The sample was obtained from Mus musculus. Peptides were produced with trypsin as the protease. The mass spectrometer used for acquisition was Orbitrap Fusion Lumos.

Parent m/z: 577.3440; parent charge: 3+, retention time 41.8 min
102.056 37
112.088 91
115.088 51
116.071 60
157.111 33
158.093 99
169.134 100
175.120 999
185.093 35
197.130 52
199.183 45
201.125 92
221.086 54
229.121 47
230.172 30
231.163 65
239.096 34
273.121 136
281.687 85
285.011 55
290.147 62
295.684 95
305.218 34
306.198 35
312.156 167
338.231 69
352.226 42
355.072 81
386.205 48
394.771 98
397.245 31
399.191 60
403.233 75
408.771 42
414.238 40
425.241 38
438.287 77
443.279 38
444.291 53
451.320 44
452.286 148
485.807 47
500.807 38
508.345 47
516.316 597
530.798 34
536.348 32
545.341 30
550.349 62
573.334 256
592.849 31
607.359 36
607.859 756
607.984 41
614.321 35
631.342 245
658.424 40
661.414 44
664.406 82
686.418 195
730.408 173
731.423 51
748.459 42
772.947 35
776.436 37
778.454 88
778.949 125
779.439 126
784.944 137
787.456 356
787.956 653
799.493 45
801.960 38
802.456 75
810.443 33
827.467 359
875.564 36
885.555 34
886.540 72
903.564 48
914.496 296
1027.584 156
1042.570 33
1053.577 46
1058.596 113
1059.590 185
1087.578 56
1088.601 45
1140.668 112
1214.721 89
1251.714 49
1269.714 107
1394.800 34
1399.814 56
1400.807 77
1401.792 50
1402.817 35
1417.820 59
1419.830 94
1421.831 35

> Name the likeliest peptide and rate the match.
1. [+304.2071]-REILSPVDIIDR - 0.99

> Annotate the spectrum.
175.120 [y1]; 607.859 [b8^2+]; 516.316 [y4]; 827.467 [y7]; 914.496 [y8]; 573.334 [b2-17]; 631.342 [y5]; 686.418 [b3-17]; 730.408 [y6]; 312.156 [internal PVD]; 1027.584 [y9]; 452.286 [b5^2+]; 273.121 [y2-17]; 1140.668 [y10]; 1269.714 [y11]; 169.134 [internal PV-28]; 158.093 [y1-17]; 295.684 [b2^2+]; 201.125 [internal LS]; 112.088 [imm R-17]; 1214.721 [b8]; 778.454 [b11^2+]; 664.406 [b9^2+]; 403.233 [y3]; 886.540 [b5-17]; 231.163 [b1^2+]; 290.147 [y2]; 550.349 [b7^2+]; 399.191 [internal SPVD]; 197.130 [internal PV]; 1251.714 [y11-18]; 386.205 [y3-17]; 903.564 [b5]; 229.121 [internal DI]; 799.493 [b4-17]; 408.771 [b4^2+]; 352.226 [b3^2+]; 414.238 [y7^2+]; 425.241 [internal PVDI]; 443.279 [b5-18^2+]; 500.807 [b6^2+]; 102.056 [imm E]; 875.564 [a5]; 614.321 [y5-17]; 185.093 [internal SP]; 305.218 [intact tag]; 885.555 [b5-18]; 157.111 [y1-18]; 810.443 [y7-17]; 397.245 [internal LSPV]

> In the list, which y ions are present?
y1, y2, y3, y4, y5, y6, y7, y8, y9, y10 and y11.

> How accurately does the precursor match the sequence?
We calculate m/z 577.3426, so the error is +2.5 ppm.